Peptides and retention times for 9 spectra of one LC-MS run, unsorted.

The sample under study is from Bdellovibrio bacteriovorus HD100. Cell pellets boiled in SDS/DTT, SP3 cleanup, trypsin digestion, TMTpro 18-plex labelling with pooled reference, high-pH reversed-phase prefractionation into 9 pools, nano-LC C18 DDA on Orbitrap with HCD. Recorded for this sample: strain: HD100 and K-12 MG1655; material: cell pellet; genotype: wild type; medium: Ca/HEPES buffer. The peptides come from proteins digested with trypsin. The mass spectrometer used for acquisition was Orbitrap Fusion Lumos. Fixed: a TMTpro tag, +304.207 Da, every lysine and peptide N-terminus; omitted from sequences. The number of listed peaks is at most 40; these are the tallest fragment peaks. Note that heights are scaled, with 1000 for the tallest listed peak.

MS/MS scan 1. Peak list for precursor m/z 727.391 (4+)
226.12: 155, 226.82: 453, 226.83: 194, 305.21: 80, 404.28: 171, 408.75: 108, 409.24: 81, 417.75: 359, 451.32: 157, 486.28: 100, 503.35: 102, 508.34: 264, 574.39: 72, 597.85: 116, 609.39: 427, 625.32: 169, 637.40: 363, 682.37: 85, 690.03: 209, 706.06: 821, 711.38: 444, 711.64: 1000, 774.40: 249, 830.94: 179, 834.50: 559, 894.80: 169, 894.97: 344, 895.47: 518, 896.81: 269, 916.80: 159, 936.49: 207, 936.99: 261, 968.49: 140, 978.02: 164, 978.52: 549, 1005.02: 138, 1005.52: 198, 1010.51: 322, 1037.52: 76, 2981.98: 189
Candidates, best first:
- VVASDDRSDIQGLQM[Oxidation]HPQTGK | 0.99
Marked peaks:
ion	m/z
whole tag	305.21
b1	404.28
y5-18^2	408.75
y5-17^2	409.24
y5^2	417.75
y1	451.32
y6^2	486.28
b2	503.35
y2	508.34
b3	574.39
y3	609.39
b9^2	625.32
p-64^4	711.38
p-64^4 iso1	711.64
b12^2	774.40
b13^2	830.94
y5	834.50
b14^2	894.97
b14^2 iso1	895.47
b15^2	968.49
tR = 49.0 min

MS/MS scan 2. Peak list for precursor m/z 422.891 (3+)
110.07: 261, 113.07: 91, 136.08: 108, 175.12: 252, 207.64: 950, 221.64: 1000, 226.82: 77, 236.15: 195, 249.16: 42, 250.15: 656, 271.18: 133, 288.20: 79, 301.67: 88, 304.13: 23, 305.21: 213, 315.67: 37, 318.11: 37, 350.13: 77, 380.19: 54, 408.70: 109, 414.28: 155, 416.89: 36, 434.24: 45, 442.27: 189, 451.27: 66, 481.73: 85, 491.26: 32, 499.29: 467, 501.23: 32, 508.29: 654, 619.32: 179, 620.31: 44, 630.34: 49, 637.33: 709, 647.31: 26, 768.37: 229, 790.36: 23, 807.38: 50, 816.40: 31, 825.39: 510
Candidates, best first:
- HGMEGYIR | 0.99
Marked peaks:
ion	m/z
immonium H	110.07
immonium Y	136.08
y1	175.12
b1^2	221.64
b2^2	250.15
y2-17	271.18
y2	288.20
whole tag	305.21
b3^2	315.67
int. GME	318.11
int. EGY	350.13
b4^2	380.19
b5^2	408.70
a1	414.28
p-18^3	416.89
y3-17	434.24
b1	442.27
y3	451.27
y4-17	491.26
b2	499.29
y4	508.29
y5-18	619.32
y5-17	620.31
b3	630.34
y5	637.33
y6	768.37
y7-18	807.38
b5	816.40
y7	825.39
tR = 41.6 min

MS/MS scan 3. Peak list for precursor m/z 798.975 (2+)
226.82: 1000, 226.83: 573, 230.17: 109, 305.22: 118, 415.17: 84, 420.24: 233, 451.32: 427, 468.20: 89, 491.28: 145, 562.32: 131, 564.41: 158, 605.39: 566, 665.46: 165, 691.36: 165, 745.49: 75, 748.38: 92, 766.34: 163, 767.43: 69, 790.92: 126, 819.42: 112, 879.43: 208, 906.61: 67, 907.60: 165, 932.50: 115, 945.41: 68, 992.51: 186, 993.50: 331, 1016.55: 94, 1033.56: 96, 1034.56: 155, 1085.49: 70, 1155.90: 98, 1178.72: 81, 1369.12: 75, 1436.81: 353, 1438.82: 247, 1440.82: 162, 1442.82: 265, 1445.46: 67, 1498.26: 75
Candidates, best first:
- DAAEGALTIK | 0.99
Marked peaks:
ion	m/z
whole tag	305.22
b1	420.24
y1	451.32
b2	491.28
b3	562.32
y2	564.41
y3	665.46
b4	691.36
b5	748.38
b6	819.42
y6	906.61
b7	932.50
b8	1033.56
tR = 61.2 min

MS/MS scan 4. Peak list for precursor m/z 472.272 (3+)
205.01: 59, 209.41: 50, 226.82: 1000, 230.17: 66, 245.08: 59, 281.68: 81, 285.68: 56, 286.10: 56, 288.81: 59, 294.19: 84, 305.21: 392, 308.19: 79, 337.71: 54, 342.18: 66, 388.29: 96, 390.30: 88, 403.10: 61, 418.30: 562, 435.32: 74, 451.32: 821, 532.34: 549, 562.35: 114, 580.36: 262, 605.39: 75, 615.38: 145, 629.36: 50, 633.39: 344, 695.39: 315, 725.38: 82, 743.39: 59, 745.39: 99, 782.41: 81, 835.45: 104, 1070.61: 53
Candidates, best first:
- LNTSDEK | 0.99
Marked peaks:
ion	m/z
int. DE	245.08
y2-18^2	281.68
whole tag	305.21
a1	390.30
b1	418.30
y1	451.32
b2	532.34
y2-18	562.35
y2	580.36
a3	605.39
b3-18	615.38
b3	633.39
y3	695.39
y4	782.41
b5	835.45
tR = 44.3 min

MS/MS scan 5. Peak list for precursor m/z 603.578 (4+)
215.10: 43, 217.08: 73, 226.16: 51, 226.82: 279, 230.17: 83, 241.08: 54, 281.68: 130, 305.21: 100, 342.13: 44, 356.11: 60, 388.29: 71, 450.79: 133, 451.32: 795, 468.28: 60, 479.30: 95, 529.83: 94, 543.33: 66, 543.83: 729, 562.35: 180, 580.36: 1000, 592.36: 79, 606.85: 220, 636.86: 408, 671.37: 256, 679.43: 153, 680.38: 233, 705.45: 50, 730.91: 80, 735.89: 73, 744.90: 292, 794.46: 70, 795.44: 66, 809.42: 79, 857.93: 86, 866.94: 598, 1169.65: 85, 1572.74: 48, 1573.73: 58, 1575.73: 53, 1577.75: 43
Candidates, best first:
- YKGEWSEEDVEK | 0.99
Marked peaks:
ion	m/z
int. DV	215.10
int. SE	217.08
y1^2	226.16
y2-18^2	281.68
whole tag	305.21
b2^2	450.79
y1	451.32
b1	468.28
b3^2	479.30
b4^2	543.83
y2-18	562.35
y2	580.36
b5^2	636.86
b6-18^2	671.37
y3	679.43
b6^2	680.38
b7-18^2	735.89
b7^2	744.90
y4	794.46
b8^2	809.42
b9-18^2	857.93
b9^2	866.94
tR = 57.8 min

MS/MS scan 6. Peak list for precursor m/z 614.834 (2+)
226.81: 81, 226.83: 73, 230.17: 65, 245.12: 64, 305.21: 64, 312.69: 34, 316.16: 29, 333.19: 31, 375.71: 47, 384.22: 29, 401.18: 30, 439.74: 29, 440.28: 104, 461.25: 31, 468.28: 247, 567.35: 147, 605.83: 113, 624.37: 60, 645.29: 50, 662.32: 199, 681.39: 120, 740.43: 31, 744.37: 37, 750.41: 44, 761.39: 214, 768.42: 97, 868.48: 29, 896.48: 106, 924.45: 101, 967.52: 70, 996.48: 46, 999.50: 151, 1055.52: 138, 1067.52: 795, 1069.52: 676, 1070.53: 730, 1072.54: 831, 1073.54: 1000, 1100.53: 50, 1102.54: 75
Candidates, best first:
- YVGGSQASR | 0.99
Marked peaks:
ion	m/z
y2-17	245.12
whole tag	305.21
y3-17	316.16
y3	333.19
a1	440.28
y4	461.25
b1	468.28
b2	567.35
p-18^2	605.83
b3	624.37
y7-17	645.29
y7	662.32
b4	681.39
a5	740.43
y8-17	744.37
b5-18	750.41
y8	761.39
b5	768.42
a6	868.48
b6	896.48
b7	967.52
tR = 31.4 min

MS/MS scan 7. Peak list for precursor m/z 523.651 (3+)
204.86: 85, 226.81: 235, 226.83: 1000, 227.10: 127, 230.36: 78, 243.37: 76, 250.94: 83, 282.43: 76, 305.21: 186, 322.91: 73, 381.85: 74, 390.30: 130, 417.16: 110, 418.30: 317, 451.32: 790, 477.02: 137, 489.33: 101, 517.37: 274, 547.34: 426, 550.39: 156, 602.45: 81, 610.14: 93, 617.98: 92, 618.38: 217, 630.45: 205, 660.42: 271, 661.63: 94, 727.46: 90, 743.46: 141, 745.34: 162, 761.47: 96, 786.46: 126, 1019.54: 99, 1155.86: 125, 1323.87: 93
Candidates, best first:
- LELTEEVK | 0.99
Marked peaks:
ion	m/z
whole tag	305.21
a1	390.30
b1	418.30
y1	451.32
b2	547.34
y2	550.39
b3	660.42
b4-18	743.46
b4	761.47
tR = 68.8 min

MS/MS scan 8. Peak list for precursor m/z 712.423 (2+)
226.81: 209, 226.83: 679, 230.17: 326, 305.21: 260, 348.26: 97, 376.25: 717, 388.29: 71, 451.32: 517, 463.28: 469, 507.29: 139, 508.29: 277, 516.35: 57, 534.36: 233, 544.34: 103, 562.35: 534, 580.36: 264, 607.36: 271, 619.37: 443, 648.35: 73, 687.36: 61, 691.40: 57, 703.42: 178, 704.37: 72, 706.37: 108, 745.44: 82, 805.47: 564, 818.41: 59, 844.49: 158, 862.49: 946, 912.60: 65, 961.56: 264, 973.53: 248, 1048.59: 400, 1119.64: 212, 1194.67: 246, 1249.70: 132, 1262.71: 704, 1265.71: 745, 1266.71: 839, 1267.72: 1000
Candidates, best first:
- ASVGPQEK | 0.99
Marked peaks:
ion	m/z
whole tag	305.21
a1	348.26
b1	376.25
y1	451.32
b2	463.28
a3	534.36
b3-18	544.34
b3	562.35
y2	580.36
b4	619.37
y3-17	691.40
p-18^2	703.42
y4	805.47
b6	844.49
y5	862.49
y6	961.56
b7	973.53
y7	1048.59
tR = 41.1 min

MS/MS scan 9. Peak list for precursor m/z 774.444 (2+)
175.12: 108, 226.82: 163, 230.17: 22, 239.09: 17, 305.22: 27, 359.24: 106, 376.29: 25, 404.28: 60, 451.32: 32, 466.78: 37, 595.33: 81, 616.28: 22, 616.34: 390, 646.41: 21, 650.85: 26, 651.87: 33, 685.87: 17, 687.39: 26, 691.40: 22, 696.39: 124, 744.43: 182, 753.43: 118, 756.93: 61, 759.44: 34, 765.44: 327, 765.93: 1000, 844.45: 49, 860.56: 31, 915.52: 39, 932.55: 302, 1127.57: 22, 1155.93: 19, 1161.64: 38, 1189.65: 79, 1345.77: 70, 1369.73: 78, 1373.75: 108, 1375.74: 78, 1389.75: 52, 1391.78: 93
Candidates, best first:
- VSGRLDGAEIAR | 0.99
Marked peaks:
ion	m/z
y1	175.12
whole tag	305.22
y3	359.24
a1	376.29
b1	404.28
b6^2	466.78
b9^2	595.33
y6	616.34
b10^2	651.87
b11^2	687.39
p-18^2	765.44
p-17^2	765.93
y8	844.45
b6-17	915.52
b6	932.55
y11-17	1127.57
a9	1161.64
b9	1189.65
a11	1345.77
b11	1373.75
tR = 46.7 min